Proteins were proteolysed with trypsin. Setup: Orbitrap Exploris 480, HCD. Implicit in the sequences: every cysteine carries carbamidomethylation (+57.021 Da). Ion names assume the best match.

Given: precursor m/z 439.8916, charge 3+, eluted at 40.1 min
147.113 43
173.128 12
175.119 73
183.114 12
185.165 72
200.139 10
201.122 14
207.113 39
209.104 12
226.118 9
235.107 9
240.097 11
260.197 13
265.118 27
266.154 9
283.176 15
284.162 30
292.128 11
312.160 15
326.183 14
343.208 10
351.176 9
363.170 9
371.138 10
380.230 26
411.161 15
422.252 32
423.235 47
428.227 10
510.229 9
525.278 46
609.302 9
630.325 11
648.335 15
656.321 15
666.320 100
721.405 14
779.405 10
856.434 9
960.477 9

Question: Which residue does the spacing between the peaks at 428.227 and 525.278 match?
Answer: The residue mass of proline (P) is 97.053, which matches the gap of 97.051.

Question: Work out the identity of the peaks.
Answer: 147.11: y1, 428.23: y4, 525.28: y5, 656.32: y6, 856.43: y8, 235.11: b2, 363.17: b3, 207.11: a2

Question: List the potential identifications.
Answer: AYQVTVMPSGHK
ID confidence: 99%

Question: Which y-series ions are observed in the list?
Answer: y1, y4, y5, y6 and y8.